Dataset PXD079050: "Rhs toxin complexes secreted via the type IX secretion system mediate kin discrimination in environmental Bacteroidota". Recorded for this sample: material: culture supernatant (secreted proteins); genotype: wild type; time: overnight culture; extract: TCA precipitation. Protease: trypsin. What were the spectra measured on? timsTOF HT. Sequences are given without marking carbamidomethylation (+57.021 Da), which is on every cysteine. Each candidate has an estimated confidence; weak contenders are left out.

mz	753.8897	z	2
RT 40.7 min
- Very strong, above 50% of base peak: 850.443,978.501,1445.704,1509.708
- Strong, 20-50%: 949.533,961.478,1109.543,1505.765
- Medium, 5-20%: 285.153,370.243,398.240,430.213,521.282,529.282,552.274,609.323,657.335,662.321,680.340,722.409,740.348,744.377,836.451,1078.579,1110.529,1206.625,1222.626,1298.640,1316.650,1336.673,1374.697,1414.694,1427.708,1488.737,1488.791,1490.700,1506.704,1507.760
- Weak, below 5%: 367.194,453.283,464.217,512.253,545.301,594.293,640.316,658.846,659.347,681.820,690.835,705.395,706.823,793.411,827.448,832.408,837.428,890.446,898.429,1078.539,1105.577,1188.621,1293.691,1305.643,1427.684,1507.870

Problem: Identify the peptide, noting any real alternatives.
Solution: {"AVNLMQGLQANYGK": "99%"}

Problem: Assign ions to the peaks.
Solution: 367.194 -> y3, 552.274 -> y5, 680.340 -> y6, 793.411 -> y7, 850.443 -> y8, 978.501 -> y9, 1109.543 -> y10, 1222.626 -> y11, 1336.673 -> y12, 285.153 -> b3, 398.240 -> b4, 529.282 -> b5, 657.335 -> b6, 827.448 -> b8, 464.217 -> y4-NH3, 961.478 -> y9-NH3, 512.253 -> b5-NH3, 640.316 -> b6-NH3, 370.243 -> a4, 430.213 -> internal-LMQG
Another precursor seems to contribute: GNQQEINLSFVEK, 2+, precursor 753.38. Ions: 609.323 -> y5, 722.409 -> y6, 836.451 -> y7, 949.533 -> y8, 1078.579 -> y9